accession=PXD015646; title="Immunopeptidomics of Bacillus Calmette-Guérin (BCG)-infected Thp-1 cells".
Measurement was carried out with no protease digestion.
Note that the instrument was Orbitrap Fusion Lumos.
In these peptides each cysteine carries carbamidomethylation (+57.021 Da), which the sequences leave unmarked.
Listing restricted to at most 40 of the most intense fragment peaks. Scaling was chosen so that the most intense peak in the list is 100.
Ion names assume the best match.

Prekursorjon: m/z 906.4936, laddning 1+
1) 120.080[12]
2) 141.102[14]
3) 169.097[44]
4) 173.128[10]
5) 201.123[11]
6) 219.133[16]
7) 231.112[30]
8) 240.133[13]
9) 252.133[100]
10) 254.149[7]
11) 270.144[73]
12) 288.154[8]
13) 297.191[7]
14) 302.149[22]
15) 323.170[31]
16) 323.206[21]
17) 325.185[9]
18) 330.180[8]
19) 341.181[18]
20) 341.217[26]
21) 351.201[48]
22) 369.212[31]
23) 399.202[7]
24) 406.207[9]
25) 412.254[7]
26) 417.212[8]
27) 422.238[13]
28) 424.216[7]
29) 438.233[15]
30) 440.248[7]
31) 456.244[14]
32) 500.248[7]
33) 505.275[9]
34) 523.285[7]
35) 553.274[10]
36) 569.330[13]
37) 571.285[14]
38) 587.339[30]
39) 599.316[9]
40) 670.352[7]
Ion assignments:
* 120.08 = imm F
* 201.12 = y2-H2O
* 219.13 = y2
* 399.20 = b4-H2O
* 417.21 = b4
* 569.33 = y6-H2O
* 571.29 = b6-H2O
* 587.34 = y6
* 670.35 = b7-H2O
Possible peptides:
1) FTAPATVSL: fairly high
Mods: none | Formula: C42H67N9O13 | Precursor mass error: +0.5 ppm | Backbone bonds with an ion: 3 of 8 | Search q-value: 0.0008 | From protein: Transmembrane and ubiquitin-like domain-containing protein 2 (TMUB2, Q71RG4) | Order not shown by the fragments: F1-A3, A5-V7, S8-L9